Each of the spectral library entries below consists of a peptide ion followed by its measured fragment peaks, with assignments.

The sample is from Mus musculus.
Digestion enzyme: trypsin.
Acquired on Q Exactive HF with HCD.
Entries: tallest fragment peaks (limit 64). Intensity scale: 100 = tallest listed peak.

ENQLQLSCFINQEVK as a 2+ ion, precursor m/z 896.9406
(101.071, 43.68) "immonium Q"
(110.071, 18.19)
(120.081, 23.39) "immonium F"
(129.102, 80.71) "y1-H2O"
(130.086, 19.54) "y1-NH3"
(147.113, 42.55) "y1"
(153.102, 19.98)
(169.134, 72.56)
(197.129, 58.79)
(199.180, 24.73)
(201.105, 22.97)
(226.082, 29.81) "b2-H2O"
(227.175, 25.37)
(242.150, 23.25)
(243.109, 26.15)
(244.092, 22.80) "b2"
(244.165, 35.03)
(268.165, 17.63)
(270.109, 28.74)
(301.310, 47.51)
(314.172, 23.86)
(325.185, 24.18)
(337.114, 20.52)
(344.128, 15.22)
(354.140, 100.00) "b3-H2O"
(355.130, 16.52)
(372.151, 75.98) "b3"
(399.150, 48.56)
(413.239, 20.56)
(443.262, 35.94)
(467.224, 25.37) "b4-H2O"
(485.231, 20.62) "b4"
(498.220, 15.62)
(583.239, 14.78)
(617.327, 35.72) "y5"
(621.324, 20.08)
(643.360, 17.40)
(805.443, 25.42)
(809.938, 22.45)
(810.427, 19.23)
(864.076, 44.46)
(864.385, 37.01)
(877.479, 23.32) "y7"
(892.942, 26.05)
(901.976, 14.83)
(961.535, 33.98)
(966.462, 26.83)
(980.488, 32.54) "y8"
(1023.975, 27.29)
(1067.519, 98.49) "y9"
(1073.523, 20.51)
(1089.578, 20.81)
(1101.552, 14.92)
(1124.032, 31.88)
(1180.603, 77.78) "y10"
(1181.574, 69.24)
(1182.048, 45.31)
(1247.082, 29.44)
(1247.566, 30.81)
(1285.714, 56.54)
(1291.636, 25.88) "y11-NH3"
(1308.660, 45.53) "y11"
(1389.720, 20.42)
(1421.747, 25.51) "y12"
Confidence in the match: highly likely, 90%

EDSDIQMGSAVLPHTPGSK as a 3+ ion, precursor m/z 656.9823
(101.071, 4.80) "immonium Q"
(102.055, 8.87) "a1"
(104.053, 4.78) "immonium M"
(147.113, 5.90) "y1"
(167.082, 4.93)
(181.061, 7.65)
(184.108, 7.83)
(198.087, 6.49)
(199.072, 12.90)
(201.123, 8.91) "internal DI-CO"
(203.066, 8.58) "internal DS"
(216.384, 27.69)
(216.410, 13.71)
(217.081, 9.44) "a2"
(227.066, 17.49) "b2-H2O"
(229.118, 4.88) "internal DI"
(232.111, 7.32) "internal QM-CO"
(235.119, 9.91) "internal PH"
(242.149, 11.15) "internal IQ"
(245.076, 11.76) "b2"
(260.106, 5.60) "internal QM"
(287.171, 4.95)
(296.087, 4.84)
(301.324, 12.11)
(313.666, 5.68) "y6²⁺"
(314.097, 11.16) "b3-H2O"
(315.164, 9.41) "internal GSAV"
(318.093, 5.52) "internal DSD"
(336.167, 5.89) "internal PHT"
(362.192, 19.17) "y7²⁺"
(365.108, 10.92)
(369.122, 7.09)
(383.118, 9.37)
(388.218, 51.90) "y4"
(411.113, 17.38)
(418.735, 6.16) "y8²⁺"
(429.125, 50.78) "b4-H2O"
(440.159, 11.74)
(446.207, 4.89)
(447.136, 14.38) "b4"
(458.169, 11.96)
(471.255, 6.12) "y5-H2O"
(489.268, 18.59) "y5"
(496.204, 4.90)
(514.210, 13.32)
(532.221, 5.46)
(542.211, 9.20) "b5-H2O"
(557.242, 9.90)
(575.813, 10.49) "y12²⁺"
(608.318, 5.17) "y6-H2O"
(626.325, 12.29) "y6"
(641.331, 9.92) "y13²⁺"
(669.339, 5.54)
(687.347, 8.20)
(696.359, 19.79) "y14-H2O²⁺"
(696.854, 23.05) "y14-NH3²⁺"
(705.365, 23.49) "y14²⁺"
(723.378, 100.00) "y7"
(818.453, 4.90) "y8-H2O"
(836.462, 35.01) "y8"
(935.539, 14.03) "y9"
(1006.560, 7.20) "y10"
(1150.618, 19.21) "y12"
(1281.652, 7.22) "y13"
Confidence in the match: almost certain, 99%